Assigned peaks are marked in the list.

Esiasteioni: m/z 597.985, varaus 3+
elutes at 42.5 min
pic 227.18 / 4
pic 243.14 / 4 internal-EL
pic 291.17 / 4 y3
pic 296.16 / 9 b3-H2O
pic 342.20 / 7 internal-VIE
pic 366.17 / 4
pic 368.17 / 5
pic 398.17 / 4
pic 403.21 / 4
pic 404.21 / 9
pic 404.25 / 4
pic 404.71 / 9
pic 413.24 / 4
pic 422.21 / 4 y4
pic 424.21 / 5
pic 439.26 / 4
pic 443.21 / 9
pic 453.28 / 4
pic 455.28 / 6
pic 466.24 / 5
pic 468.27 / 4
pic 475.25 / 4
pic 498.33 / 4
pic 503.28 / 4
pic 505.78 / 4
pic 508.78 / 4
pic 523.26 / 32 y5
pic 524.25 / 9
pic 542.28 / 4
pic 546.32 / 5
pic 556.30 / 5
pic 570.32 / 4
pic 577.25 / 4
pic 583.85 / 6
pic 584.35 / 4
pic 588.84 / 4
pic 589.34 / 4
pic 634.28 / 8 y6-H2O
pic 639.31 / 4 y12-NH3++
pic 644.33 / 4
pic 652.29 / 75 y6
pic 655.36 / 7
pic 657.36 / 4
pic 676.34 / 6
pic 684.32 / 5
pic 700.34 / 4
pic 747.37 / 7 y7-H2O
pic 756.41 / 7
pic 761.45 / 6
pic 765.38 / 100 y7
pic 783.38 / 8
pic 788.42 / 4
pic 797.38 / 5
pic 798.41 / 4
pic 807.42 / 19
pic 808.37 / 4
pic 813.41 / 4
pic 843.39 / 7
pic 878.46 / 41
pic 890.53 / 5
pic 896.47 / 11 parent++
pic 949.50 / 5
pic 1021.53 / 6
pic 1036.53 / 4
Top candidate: IAELAETTVVIETMSGK
Match confidence: 0.90
Modifications: none
Monoisotopic mass: 1790.9336 Da
Matched intensity: 46%
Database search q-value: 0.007
Measured neutral mass: 1790.933 Da
Residues the ladder does not order: I1-V10, S15-K17

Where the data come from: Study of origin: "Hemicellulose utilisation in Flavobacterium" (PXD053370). organism=Flavobacterium sp. F52. The sample: material: whole cells; medium: minimal A medium with glucose. The digest was prepared with trypsin. Instrument: Orbitrap Fusion.